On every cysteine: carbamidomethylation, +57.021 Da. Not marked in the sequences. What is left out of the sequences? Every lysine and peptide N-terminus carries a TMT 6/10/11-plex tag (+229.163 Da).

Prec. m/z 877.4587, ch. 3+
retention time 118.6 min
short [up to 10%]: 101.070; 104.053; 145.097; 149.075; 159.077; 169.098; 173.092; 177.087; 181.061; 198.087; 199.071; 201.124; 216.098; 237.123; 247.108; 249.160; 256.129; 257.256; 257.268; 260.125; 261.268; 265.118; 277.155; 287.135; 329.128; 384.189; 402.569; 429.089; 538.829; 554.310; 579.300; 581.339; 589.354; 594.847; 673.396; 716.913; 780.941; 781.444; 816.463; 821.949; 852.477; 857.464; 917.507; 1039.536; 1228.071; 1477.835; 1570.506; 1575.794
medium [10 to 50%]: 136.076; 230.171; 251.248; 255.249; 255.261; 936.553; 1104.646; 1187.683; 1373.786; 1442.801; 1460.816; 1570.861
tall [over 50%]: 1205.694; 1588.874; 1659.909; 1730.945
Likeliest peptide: GEYKPATPASQAAMQSLYTAS (prob. 99%)
Modified residues: only the fixed ones
Chemical formula: C110[13C]8H186N26[15N]2O37S
Calculated mass: 2629.3463 Da
Share of listed intensity explained: 80%
Cleavages seen: 10 of 20
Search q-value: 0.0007
Precursor neutral mass: 2629.354 Da
Termini: one end was not made by the enzyme
Stretches of unproven order: G1-Y3, P5-A6, P8-A9, M14-T19, A20-S21
Assigned peaks: 101.070 is immonium Q, 104.053 is immonium M, 136.076 is immonium Y, 145.097 is int(AT-CO), 159.077 is y2-H2O, 169.098 is int(PA), 173.092 is int(AT), 177.087 is y2, 198.087 is int(SQ-H2O), 201.124 is int(SL), 216.098 is int(SQ), 230.171 is intact tag, 237.123 is int(YT-CO), 247.108 is int(YT-H2O), 249.160 is int(LY-CO), 256.129 is int(PAS), 260.125 is y3-H2O, 265.118 is int(YT), 277.155 is int(LY), 287.135 is int(ASQ), 384.189 is int(PASQ), 579.300 is b3, 821.949 is b12-NH3²⁺, 857.464 is b13-NH3²⁺, 936.553 is b4, 1104.646 is b6, 1187.683 is b7-H2O, 1205.694 is b7, 1373.786 is b9, 1442.801 is b10-H2O, 1460.816 is b10, 1570.861 is b11-H2O, 1588.874 is b11, 1659.909 is b12, 1730.945 is b13

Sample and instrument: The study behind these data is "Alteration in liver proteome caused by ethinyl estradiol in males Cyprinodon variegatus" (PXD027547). The sample was sourced from Cyprinodon variegatus. Recorded for this sample: run type: fraction series; material: liver; sex: male; TMT mix: 5 ethinyl estradiol 100 ng/L pools and 5 solvent control (DMSO) pools; time: 7 days exposure. Proteins were digested with trypsin. The mass spectrometer was LTQ Orbitrap Elite.